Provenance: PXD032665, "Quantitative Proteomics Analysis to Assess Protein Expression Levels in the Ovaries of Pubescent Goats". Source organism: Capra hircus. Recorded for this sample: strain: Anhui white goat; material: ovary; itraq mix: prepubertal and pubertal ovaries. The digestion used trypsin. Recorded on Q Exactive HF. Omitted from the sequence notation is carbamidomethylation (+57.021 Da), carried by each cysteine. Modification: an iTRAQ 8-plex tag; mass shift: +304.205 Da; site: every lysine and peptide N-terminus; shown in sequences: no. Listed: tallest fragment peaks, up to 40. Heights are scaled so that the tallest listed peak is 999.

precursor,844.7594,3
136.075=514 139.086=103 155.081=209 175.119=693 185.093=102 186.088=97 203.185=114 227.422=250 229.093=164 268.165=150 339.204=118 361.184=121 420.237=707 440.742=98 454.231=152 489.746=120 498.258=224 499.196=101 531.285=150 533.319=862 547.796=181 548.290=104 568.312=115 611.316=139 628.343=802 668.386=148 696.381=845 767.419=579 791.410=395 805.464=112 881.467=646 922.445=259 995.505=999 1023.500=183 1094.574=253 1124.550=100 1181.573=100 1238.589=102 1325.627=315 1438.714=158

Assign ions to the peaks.
y1 = 175.119, y3 = 361.184, y5 = 531.285, y6 = 628.343, y7 = 791.410, y8 = 922.445, y9 = 1023.500, y10 = 1124.550, y11 = 1181.573, y12 = 1238.589, y13 = 1325.627, y14 = 1438.714, b1 = 420.237, b2 = 533.319, b3 = 696.381, b4 = 767.419, b5 = 881.467, b6 = 995.505, b7 = 1094.574, y6-17 = 611.316, a3 = 668.386, internal PG = 155.081, internal AN = 186.088, internal NN = 229.093, internal PGI = 268.165, internal PGIA = 339.204, internal PGIAD = 454.231, imm Y = 136.075

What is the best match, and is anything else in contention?
DLYANNVLSGGTTMYPGIADR - 99%

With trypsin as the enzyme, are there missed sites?
There are none.

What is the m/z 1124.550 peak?
m/z 1124.550 represents y10, namely the last 10 residues (TTMYPGIADR), charge 1+.